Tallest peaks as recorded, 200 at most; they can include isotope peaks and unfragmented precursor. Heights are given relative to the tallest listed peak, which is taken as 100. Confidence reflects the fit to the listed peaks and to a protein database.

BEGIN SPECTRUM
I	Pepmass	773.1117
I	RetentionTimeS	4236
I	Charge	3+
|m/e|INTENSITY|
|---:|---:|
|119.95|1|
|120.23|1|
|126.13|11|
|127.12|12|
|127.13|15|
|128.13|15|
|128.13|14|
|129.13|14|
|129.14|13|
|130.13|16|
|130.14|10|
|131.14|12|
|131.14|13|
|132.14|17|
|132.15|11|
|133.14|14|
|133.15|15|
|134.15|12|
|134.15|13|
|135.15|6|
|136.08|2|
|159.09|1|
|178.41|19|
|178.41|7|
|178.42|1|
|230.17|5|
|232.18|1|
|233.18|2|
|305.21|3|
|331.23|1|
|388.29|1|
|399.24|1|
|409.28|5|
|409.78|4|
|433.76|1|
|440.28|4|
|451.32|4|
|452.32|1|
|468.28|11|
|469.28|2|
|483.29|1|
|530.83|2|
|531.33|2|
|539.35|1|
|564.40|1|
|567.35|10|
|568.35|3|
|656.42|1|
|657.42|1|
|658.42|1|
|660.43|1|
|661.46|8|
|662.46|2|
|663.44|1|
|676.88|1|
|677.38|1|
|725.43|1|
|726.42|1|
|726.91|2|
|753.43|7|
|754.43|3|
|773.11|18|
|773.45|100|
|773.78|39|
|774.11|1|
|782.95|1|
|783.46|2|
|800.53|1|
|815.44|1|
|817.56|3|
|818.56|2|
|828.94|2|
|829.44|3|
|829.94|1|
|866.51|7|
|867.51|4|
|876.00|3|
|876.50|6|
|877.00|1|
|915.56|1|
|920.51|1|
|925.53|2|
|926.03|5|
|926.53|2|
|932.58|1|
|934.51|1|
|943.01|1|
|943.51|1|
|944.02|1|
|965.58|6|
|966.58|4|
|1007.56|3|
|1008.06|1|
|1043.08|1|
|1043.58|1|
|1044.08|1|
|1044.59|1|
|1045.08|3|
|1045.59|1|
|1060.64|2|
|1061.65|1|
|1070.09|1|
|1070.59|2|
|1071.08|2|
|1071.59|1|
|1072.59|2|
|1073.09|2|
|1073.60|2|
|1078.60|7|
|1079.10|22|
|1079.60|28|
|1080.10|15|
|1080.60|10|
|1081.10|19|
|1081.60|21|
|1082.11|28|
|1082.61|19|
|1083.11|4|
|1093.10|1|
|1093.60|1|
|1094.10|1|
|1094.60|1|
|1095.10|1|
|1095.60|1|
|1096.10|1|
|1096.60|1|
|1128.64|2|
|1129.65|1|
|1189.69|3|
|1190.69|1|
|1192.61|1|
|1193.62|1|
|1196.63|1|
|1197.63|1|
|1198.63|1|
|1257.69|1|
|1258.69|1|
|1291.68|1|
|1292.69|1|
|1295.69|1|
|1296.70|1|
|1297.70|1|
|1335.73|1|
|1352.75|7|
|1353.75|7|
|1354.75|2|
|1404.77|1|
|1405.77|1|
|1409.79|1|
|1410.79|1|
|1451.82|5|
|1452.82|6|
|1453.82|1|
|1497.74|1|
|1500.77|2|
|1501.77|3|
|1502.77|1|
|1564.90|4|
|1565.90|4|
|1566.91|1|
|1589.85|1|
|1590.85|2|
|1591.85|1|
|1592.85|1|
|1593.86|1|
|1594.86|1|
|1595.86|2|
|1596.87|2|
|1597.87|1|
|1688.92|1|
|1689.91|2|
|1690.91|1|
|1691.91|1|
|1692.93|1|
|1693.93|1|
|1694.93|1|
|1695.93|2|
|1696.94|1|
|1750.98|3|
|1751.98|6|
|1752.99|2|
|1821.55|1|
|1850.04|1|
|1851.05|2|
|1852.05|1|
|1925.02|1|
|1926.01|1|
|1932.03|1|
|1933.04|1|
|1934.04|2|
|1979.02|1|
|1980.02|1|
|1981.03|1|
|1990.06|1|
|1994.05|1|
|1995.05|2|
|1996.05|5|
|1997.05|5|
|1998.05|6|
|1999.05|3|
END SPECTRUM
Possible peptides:
1. (+304.21)-YVWLVYEQDRPLK(+304.21): 0.99
Calculated mass: 2316.3127 Da
Mass error: +0.2 ppm
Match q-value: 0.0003
From protein: Phosphatidylethanolamine-binding protein 1 (PEBP1, P30086)
Position in protein: 120-132
Taxon: Homo sapiens
Measured neutral mass: 2316.313 Da
Residues the ladder does not order: none
Explained peaks:
126.13 → tag reporter
127.12 → tag reporter
127.13 → tag reporter
128.13 → tag reporter
128.13 → tag reporter
129.13 → tag reporter
129.14 → tag reporter
130.13 → tag reporter
130.14 → tag reporter
131.14 → tag reporter
131.14 → tag reporter
132.14 → tag reporter
132.15 → tag reporter
133.14 → tag reporter
133.15 → tag reporter
134.15 → tag reporter
134.15 → tag reporter
135.15 → tag reporter
136.08 → Y immonium
159.09 → W immonium
305.21 → cleaved tag
331.23 → y3^2
399.24 → int. VWL
409.28 → y4^2
409.78 → y4^2 iso1
440.28 → a1
451.32 → y1
452.32 → y1 iso1
468.28 → b1
469.28 → b1 iso1
530.83 → y6^2
531.33 → y6^2 iso1
539.35 → a2
564.40 → y2
567.35 → b2
568.35 → b2 iso1
661.46 → y3
662.46 → y3 iso1
676.88 → y8^2
677.38 → y8^2 iso1
725.43 → a3
726.42 → y9^2
726.91 → y9^2 iso1
753.43 → b3
754.43 → b3 iso1
773.11 → parent^3
782.95 → y10^2
800.53 → y4-17
817.56 → y4
818.56 → y4 iso1
828.94 → b10^2
829.44 → b10^2 iso1
829.94 → b10^2 iso2
866.51 → b4
867.51 → b4 iso1
876.00 → y11^2
876.50 → y11^2 iso1
877.00 → y11^2 iso2
915.56 → y5-17
925.53 → y12^2
932.58 → y5
965.58 → b5
966.58 → b5 iso1
1060.64 → y6
1061.65 → y6 iso1
1128.64 → b6
1129.65 → b6 iso1
1189.69 → y7
1190.69 → y7 iso1
1257.69 → b7
1258.69 → b7 iso1
1335.73 → y8-17
1352.75 → y8
1353.75 → y8 iso1
1354.75 → y8 iso2
1451.82 → y9
1452.82 → y9 iso1
1453.82 → y9 iso2
1500.77 → b9
1501.77 → b9 iso1
1502.77 → b9 iso2
1564.90 → y10
1565.90 → y10 iso1
1566.91 → y10 iso2
1750.98 → y11
1751.98 → y11 iso1
1752.99 → y11 iso2
1850.04 → y12
1851.05 → y12 iso1
1852.05 → y12 iso2

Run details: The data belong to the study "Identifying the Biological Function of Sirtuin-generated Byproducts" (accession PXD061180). Organism(s): Homo sapiens. Sample details: strain: HCT116; material: cell lysate; extract: soluble fraction after 48-58 °C heat gradient; multiplexed treatments: water control, O-acetyl-ADP-ribose, ADP-ribose, nicotinamide, NAD, AMP (1 mM each). The proteins were cleaved with trypsin. The instrument was Orbitrap Fusion Lumos, and the fragmentation method was HCD.